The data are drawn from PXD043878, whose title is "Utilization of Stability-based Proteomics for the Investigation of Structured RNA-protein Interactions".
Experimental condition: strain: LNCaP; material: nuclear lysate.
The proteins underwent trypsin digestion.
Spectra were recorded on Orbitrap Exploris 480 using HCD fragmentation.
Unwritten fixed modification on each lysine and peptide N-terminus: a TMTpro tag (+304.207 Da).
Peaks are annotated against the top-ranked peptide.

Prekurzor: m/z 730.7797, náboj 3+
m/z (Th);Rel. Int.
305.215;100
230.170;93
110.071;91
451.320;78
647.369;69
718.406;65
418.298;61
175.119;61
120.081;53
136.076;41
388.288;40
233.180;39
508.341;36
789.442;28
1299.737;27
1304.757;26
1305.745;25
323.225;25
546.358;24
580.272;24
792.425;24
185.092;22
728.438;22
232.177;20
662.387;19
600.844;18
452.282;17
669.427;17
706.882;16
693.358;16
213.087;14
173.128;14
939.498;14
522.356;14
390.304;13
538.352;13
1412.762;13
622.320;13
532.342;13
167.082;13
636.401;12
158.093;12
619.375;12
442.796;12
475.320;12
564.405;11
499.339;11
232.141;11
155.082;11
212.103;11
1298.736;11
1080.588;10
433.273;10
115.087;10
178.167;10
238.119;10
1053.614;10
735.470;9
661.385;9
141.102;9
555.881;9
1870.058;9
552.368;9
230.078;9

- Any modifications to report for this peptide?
  Modifications to report: none.

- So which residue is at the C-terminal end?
  Lysine [K].

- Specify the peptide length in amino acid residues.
  It has 11 residues.

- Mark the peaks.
  451.320 is y1 +K | 508.341 is y2 +G | 636.401 is y3 +Q | 735.470 is y4 +V | 1080.588 is y7 +TED | 452.282 is b1 +F | 442.796 is b2++ +K | 499.339 is b3++ +L | 555.881 is b4++ +I | 728.438 is b7++ +TED | 619.375 is y3-NH3 | 120.081 is imm. F | 305.215 is whole tag

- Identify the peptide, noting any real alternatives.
  FKLITEDVQGK (almost certain, 99%)

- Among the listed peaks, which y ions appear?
  y1, y2, y3, y4 and y7.

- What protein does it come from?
  Small ribosomal subunit protein eS1 (RPS3A, P61247), residues 84 to 94.

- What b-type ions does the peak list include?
  b1, b2, b3, b4 and b7.

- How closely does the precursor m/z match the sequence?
  Using the theoretical m/z of 730.7820, one obtains an error of -3.1 ppm.